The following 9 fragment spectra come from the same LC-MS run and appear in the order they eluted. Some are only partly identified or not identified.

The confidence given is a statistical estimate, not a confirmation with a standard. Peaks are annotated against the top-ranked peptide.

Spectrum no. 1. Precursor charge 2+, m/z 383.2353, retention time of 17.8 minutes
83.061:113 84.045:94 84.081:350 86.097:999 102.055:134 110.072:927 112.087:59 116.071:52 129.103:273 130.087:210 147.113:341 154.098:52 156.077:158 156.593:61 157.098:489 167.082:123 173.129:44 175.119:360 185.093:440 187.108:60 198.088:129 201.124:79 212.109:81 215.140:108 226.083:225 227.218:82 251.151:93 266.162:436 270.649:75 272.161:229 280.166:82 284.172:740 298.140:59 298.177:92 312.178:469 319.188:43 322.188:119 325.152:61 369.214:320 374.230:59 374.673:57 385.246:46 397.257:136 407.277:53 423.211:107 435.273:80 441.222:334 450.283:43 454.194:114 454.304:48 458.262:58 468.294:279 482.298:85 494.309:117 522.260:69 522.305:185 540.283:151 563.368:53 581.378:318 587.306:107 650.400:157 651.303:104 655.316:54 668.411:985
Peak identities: 147.113 = y1 +K, 284.172 = y2 +H, 397.257 = y3 +I, 468.294 = y4 +A, 581.378 = y5 +I, 668.411 = y6 +S, 185.093 = b2 +PS, 298.177 = b3 +I, 369.214 = b4 +A, 482.298 = b5 +I, 129.103 = y1-H2O, 130.087 = y1-NH3, 266.162 = y2-H2O, 450.283 = y4-H2O, 650.400 = y6-H2O, 167.082 = b2-H2O, 280.166 = b3-H2O, 157.098 = a2, 454.304 = a5, 374.230 = prec-H2O^2+, 173.129 = SI-CO internal, 201.124 = SI internal, 251.151 = IH internal, 272.161 = SIA internal, 322.188 = AIH internal, 385.246 = SIAI internal, 435.273 = IAIH internal, 84.081 = K-NH3 immonium, 86.097 = L/I immonium, 110.072 = H immonium
First choice: PSIAIHK
Conf.: good
Alternatives: none close
Mass error: +2.1 ppm | Cleavages seen: 6 of 6

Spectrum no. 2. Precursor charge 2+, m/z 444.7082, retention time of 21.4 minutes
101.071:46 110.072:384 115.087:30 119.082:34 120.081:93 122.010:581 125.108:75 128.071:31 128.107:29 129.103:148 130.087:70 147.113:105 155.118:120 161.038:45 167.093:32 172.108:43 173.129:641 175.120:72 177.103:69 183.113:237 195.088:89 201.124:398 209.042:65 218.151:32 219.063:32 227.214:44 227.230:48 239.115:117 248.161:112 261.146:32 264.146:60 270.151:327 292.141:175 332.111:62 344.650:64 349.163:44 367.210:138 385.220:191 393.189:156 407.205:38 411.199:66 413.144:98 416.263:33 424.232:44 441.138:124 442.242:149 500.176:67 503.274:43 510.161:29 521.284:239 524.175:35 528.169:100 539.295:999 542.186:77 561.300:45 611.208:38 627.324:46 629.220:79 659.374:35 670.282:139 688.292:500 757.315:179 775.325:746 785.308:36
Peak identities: 147.113 = y1 +K, 248.161 = y2 +T, 385.220 = y3 +H, 442.242 = y4 +G, 539.295 = y5 +P, 270.151 = y5^2+, 688.292 = y6 +C[+45.9877], 344.650 = y6^2+, 775.325 = y7 +S, 201.124 = b2 +LS, 129.103 = y1-H2O, 130.087 = y1-NH3, 367.210 = y3-H2O, 424.232 = y4-H2O, 521.284 = y5-H2O, 261.146 = y5-H2O^2+, 670.282 = y6-H2O, 757.315 = y7-H2O, 183.113 = b2-H2O, 332.111 = b3-H2O, 173.129 = a2, 167.093 = GH-CO internal, 195.088 = GH internal, 239.115 = HT internal, 292.141 = PGH internal, 393.189 = PGHT internal, 441.138 = C[+45.9877]PGH internal, 110.072 = H immonium
First choice: LSC[+45.9877]PGHTK
Conf.: good
Alternatives: none close

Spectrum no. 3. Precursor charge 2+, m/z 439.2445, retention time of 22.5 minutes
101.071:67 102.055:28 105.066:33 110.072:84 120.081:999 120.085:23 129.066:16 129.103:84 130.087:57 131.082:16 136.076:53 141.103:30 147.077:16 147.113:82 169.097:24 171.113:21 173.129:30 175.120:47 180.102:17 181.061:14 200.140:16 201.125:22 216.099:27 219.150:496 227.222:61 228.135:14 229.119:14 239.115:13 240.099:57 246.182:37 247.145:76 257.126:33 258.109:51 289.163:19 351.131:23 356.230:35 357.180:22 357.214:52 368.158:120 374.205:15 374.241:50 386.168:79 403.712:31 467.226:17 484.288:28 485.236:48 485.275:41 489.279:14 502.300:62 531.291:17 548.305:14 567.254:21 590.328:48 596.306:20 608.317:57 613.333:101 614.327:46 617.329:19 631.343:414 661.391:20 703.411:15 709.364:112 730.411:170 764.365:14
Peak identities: 147.113 = y1 +K, 246.182 = y2 +V, 374.241 = y3 +Q, 502.300 = y4 +Q, 631.343 = y5 +E, 730.411 = y6 +V, 247.145 = b2 +FV, 129.103 = y1-H2O, 130.087 = y1-NH3, 356.230 = y3-H2O, 357.214 = y3-NH3, 484.288 = y4-H2O, 485.275 = y4-NH3, 613.333 = y5-H2O, 219.150 = a2, 200.140 = QV-CO internal, 201.125 = VE-CO internal, 228.135 = QV internal, 229.119 = VE internal, 240.099 = EQ-H2O internal, 257.126 = QQ internal, 258.109 = EQ internal, 357.180 = VEQ internal, 368.158 = EQQ-H2O internal, 386.168 = EQQ internal, 485.236 = VEQQ internal, 101.071 = Q immonium, 102.055 = E immonium, 120.081 = F immonium
First choice: FVEQQVK
Conf.: firm
Alternatives: none close
Mass error: +4.5 ppm | Cleavages seen: 6 of 6 | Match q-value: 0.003

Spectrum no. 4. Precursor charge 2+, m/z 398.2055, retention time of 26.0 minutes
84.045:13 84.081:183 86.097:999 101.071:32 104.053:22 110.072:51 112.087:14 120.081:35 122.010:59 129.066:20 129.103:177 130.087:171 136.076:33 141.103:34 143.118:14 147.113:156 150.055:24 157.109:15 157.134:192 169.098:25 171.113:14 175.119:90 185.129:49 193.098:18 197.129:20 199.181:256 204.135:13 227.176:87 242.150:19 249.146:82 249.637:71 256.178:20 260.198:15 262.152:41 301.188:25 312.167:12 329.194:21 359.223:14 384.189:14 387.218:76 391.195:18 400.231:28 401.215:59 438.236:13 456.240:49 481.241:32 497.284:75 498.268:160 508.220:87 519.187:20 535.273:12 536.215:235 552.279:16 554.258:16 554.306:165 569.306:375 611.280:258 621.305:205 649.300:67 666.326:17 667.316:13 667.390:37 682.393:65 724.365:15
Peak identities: 175.119 = y1 +R, 262.152 = y2 +S, 391.195 = y3 +E, 554.258 = y4 +Y, 611.280 = y5 +G, 724.365 = y6 +L, 185.129 = b2 +AL, 242.150 = b3 +G, 157.109 = y1-H2O, 157.134 = a2, 84.045 = E-H2O immonium, 86.097 = L/I immonium, 112.087 = R-NH3 immonium, 136.076 = Y immonium
First choice: ALGYESR
Conf.: good
Alternatives: none close
Mass error: +5.2 ppm | Cleavages seen: 6 of 6 | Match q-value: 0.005

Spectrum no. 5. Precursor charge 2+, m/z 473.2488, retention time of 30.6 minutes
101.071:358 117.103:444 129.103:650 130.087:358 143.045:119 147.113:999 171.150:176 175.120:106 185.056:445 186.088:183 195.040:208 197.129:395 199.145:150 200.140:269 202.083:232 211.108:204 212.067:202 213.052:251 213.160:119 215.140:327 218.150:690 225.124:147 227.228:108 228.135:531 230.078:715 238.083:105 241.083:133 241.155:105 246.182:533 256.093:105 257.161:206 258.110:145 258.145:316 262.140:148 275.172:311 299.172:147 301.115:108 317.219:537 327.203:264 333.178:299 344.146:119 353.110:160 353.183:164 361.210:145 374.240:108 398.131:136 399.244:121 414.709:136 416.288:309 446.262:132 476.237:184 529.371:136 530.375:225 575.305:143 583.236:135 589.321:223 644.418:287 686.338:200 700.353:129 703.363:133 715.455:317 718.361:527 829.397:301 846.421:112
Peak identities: 147.113 = y1 +K, 246.182 = y2 +V, 361.210 = y3 +D, 476.237 = y4 +D, 589.321 = y5 +L, 718.361 = y6 +E, 846.421 = y7 +Q, 228.135 = b2 +VQ, 129.103 = y1-H2O, 130.087 = y1-NH3, 700.353 = y6-H2O, 829.397 = y7-NH3, 414.709 = y7-H2O^2+, 211.108 = b2-NH3, 200.140 = a2, 344.146 = LDD internal, 101.071 = Q immonium
First choice: VQELDDVK
Conf.: firm
Alternatives: none close
Mass error: +1.7 ppm | Cleavages seen: 7 of 7 | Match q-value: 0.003
Likely interfering peptide: DNANIVVAK (2+), giving 218.150 = y2, 230.078 = b2, 301.115 = b3, 317.219 = y3, 416.288 = y4, 529.371 = y5

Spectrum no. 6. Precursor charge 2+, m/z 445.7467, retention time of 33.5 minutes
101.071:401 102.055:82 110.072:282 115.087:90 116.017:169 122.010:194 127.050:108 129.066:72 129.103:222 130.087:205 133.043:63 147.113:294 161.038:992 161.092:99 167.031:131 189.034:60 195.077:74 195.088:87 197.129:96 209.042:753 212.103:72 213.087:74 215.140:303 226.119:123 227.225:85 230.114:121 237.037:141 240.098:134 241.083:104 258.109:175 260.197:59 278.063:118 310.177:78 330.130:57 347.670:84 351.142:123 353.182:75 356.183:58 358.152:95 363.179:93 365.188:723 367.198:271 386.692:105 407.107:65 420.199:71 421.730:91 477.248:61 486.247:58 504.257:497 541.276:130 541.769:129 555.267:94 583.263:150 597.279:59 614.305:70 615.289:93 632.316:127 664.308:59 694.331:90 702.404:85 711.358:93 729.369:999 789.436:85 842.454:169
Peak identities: 147.113 = y1 +K, 260.197 = y2 +I, 702.404 = y6, 789.436 = y7 +S, 129.103 = y1-H2O, 130.087 = y1-NH3, 161.092 = a2
First choice: TSDDVIIK
Conf.: fair
Alternatives: none close

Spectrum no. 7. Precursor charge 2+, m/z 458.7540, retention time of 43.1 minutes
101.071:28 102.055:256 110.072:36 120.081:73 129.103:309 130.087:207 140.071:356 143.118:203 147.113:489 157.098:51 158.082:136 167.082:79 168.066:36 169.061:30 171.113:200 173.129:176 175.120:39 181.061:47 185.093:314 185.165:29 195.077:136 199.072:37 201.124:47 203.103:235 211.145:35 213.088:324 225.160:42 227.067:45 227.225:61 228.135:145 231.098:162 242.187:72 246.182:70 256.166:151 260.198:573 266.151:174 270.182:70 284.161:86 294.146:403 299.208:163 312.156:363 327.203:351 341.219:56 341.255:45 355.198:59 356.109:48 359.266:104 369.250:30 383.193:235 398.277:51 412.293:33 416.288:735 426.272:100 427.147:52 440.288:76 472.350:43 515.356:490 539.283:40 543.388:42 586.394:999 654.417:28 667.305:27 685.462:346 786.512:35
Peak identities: 147.113 = y1 +K, 246.182 = y2 +V, 359.266 = y3 +L, 472.350 = y4 +L, 543.388 = y5 +A, 129.103 = y1-H2O, 130.087 = y1-NH3, 341.255 = y3-H2O, 654.417 = y6-H2O, 227.067 = b2-H2O, 356.109 = b3-H2O, 427.147 = b4-H2O, 102.055 = a1
First choice: EDEALLVK
Conf.: good
Alternatives: none close
Mass error: +2.3 ppm | Cleavages seen: 5 of 7 | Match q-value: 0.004

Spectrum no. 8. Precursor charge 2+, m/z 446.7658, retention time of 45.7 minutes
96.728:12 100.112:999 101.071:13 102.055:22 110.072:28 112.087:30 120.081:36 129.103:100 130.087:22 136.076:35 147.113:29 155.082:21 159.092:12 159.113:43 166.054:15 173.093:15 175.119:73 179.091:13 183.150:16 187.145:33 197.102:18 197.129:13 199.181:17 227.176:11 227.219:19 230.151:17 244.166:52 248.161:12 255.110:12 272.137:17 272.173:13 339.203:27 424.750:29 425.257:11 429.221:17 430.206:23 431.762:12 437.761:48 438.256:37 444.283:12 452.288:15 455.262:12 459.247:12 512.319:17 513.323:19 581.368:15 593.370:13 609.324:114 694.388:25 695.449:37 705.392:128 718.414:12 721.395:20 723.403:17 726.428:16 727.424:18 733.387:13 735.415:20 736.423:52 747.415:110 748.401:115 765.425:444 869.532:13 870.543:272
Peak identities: nothing assigned
First choice: no reliable match

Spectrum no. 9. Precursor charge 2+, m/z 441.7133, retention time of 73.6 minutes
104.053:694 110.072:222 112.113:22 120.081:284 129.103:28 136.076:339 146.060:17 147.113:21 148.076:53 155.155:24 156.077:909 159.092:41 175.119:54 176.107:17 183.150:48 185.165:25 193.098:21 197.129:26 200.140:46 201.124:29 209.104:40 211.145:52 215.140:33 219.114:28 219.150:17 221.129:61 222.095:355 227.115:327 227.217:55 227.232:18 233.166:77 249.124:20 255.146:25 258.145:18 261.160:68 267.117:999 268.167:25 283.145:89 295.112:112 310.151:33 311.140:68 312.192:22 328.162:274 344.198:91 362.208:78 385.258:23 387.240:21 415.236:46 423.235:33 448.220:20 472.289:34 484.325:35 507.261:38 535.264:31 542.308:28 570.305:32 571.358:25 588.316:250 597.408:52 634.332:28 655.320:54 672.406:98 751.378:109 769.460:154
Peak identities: nothing assigned
First choice: not identified

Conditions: In terms of species, the sample is from Danio rerio. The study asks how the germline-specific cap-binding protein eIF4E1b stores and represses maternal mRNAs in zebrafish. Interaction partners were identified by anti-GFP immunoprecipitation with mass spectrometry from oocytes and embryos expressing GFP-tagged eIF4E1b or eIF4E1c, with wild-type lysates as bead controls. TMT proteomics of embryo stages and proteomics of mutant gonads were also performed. Anti-GFP agarose immunoprecipitation from oocyte or embryo lysates, on-bead tryptic digestion; nanoLC (PepMap C18, 120 min gradient) on Orbitrap Exploris 480 or Orbitrap Eclipse with FAIMS, data-dependent acquisition. Enzyme used for proteolysis: trypsin. Dissociation method: HCD.